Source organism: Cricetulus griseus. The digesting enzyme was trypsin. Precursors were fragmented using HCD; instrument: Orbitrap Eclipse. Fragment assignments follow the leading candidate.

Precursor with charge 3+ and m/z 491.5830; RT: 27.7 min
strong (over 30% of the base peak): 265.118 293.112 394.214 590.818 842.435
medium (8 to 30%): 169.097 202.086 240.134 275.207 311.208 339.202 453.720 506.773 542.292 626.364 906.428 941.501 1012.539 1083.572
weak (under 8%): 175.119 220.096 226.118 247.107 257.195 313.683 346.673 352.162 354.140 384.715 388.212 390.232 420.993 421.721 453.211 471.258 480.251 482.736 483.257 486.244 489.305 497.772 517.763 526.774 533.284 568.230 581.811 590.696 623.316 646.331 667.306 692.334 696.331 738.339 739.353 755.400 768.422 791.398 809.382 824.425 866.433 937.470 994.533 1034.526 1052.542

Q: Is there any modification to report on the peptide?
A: No, none.

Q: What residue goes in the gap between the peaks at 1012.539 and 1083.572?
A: Gap: 71.033 | Match: alanine (A) | Residue mass: 71.037

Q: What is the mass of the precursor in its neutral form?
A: That works out to 1471.727 Da: (m/z − 1.00728) × 3.

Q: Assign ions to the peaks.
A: int(PA) 169.097, int(PAA) 240.134, y2-18 257.195, a2 265.118, y2 275.207, b2 293.112, y5(2+) 313.683, int(PAAV) 339.202, int(HVD) 352.162, int(SEH) 354.140, y3 390.232, y11(3+) 394.214, y7(2+) 421.721, int(VSEH) 453.211, y8(2+) 471.258, y4 489.305, y9-18(2+) 497.772, y9(2+) 506.773, y10-18(2+) 533.284, y10(2+) 542.292, y11-18(2+) 581.811, y11(2+) 590.818, y5 626.364, y12-18(2+) 646.331, y6 755.400, y7-18 824.425, y7 842.435, y8 941.501, y9-18 994.533, y9 1012.539, y10 1083.572

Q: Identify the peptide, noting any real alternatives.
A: {"YEPAAVSEHVDKK": 0.99}